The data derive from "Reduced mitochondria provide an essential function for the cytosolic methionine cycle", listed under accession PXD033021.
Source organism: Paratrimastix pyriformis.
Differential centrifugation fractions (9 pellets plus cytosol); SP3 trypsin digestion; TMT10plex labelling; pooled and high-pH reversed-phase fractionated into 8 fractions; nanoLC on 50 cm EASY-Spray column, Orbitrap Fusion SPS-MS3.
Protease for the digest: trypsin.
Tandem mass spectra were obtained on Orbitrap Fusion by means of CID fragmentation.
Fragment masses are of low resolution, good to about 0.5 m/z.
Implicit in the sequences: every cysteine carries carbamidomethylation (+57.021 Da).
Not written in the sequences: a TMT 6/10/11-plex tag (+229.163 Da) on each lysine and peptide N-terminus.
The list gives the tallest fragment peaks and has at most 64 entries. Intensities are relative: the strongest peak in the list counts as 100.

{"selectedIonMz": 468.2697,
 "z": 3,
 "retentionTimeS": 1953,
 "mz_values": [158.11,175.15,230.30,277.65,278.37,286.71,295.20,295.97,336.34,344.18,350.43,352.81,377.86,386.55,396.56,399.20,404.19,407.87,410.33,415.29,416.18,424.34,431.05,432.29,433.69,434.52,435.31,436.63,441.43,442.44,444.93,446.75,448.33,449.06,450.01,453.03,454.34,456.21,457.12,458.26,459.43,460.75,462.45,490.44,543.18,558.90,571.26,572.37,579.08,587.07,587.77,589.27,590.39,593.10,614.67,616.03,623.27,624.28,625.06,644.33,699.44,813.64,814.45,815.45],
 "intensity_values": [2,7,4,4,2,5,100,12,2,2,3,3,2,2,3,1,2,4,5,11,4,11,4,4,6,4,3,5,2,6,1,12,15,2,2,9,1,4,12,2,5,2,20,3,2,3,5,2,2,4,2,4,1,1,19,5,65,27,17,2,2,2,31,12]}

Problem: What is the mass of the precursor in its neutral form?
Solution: The expression (m/z − 1.00728) × 3 evaluates to 1401.787 Da.

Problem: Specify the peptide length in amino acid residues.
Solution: 8 residues long.

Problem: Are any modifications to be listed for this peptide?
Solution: No reportable modification.

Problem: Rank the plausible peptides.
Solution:
#1 GHFQDGKR | 0.98

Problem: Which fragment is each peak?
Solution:
m/z 175.15: y1
m/z 295.20: y3++
m/z 352.81: y4++
m/z 424.34: b2
m/z 462.45: p-H2O+++
m/z 490.44: y6++
m/z 558.90: y7++
m/z 571.26: b3
m/z 614.67: b7++
m/z 699.44: b4
m/z 814.45: b5
m/z 815.45: b5 isotope

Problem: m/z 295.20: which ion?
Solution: At m/z 295.20 the ion is y3++, which denotes the last 3 residues (GKR), charge 2+.

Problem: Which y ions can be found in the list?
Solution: y1, y3, y4, y6 and y7.